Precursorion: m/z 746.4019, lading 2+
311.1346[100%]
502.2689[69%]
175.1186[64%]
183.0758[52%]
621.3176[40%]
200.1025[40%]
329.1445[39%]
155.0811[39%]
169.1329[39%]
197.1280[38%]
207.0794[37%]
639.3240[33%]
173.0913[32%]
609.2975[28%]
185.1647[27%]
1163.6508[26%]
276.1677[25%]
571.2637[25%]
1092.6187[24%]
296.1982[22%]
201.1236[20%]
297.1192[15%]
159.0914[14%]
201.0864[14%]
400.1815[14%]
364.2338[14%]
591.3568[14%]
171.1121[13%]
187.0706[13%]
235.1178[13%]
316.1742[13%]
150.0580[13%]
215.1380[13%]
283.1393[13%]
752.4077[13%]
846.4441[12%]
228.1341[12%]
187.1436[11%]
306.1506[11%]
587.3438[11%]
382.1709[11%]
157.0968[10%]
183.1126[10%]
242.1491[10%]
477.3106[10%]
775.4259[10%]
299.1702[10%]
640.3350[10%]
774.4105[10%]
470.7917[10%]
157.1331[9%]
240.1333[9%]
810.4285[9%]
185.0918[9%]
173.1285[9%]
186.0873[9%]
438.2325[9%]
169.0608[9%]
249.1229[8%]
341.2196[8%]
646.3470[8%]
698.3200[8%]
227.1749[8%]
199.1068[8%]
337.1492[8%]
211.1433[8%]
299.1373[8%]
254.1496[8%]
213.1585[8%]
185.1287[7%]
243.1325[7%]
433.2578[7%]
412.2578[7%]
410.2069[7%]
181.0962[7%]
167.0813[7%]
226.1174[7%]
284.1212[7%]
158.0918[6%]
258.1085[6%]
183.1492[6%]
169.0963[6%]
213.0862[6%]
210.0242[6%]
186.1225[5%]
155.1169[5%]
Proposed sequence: EAQANLLIHPVVGM
How sure: firm, 99%
Theoretical neutral mass: 1490.7915 Da; Precursor error: -1.5 ppm; Intensity explained: 40%; Cleavages seen: 9 of 13; Source protein: Adenylyl-sulfate kinase (sat, Q5LV02); Residues: 213-226; Observed mass: 1490.789 Da; Residues the ladder does not order: E1-A2, N5-L7, P10-V11
Fragment assignments: 150.0580 y1, 207.0794 y2, 306.1506 y3, 502.2689 y5, 639.3240 y6, 752.4077 y7, 1092.6187 y10, 1163.6508 y11, 201.0864 b2, 329.1445 b3, 400.1815 b4, 183.0758 b2-H2O, 311.1346 b3-H2O, 382.1709 b4-H2O, 609.2975 b6-H2O, 173.0913 a2, 296.1982 int PVV, 299.1702 int ANL, 341.2196 int NLL, 364.2338 int LIH, 433.2578 int HPVV

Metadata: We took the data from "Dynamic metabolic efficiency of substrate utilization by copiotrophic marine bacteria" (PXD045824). The study's record names Alteromonas macleodii and Ruegeria pomeroyi DSS-3. Conditions of this sample: strain: DSS-3; material: cells; medium: acetate. Peptides were produced with trypsin as the protease. What were the spectra measured on? Orbitrap Fusion.